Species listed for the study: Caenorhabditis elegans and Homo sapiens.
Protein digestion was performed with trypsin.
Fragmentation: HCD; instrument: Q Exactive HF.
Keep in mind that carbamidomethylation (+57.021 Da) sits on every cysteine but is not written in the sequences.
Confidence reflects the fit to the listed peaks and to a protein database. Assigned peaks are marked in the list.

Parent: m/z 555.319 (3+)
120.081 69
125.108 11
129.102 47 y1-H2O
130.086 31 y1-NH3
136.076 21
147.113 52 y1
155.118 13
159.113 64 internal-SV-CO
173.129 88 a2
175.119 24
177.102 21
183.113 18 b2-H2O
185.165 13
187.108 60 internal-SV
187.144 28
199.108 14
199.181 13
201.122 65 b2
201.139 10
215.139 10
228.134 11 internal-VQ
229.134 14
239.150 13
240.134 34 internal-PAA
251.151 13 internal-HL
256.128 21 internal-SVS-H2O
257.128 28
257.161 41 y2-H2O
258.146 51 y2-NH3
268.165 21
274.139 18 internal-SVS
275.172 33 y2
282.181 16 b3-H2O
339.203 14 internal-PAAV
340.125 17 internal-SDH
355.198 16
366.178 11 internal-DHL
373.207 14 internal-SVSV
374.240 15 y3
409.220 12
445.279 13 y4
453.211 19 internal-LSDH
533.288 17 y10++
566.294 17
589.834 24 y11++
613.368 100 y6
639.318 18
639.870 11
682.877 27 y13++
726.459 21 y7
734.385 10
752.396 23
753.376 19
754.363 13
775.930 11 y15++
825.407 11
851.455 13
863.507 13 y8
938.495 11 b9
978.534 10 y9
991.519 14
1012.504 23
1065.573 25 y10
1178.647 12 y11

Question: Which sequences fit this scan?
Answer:
1. LSVSVLSDHLPAAVQK (prob. 99%)

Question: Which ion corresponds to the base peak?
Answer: That peak, m/z 613.368, is y6: the last 6 residues (PAAVQK), charge 1+.

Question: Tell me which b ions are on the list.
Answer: b2 and b9.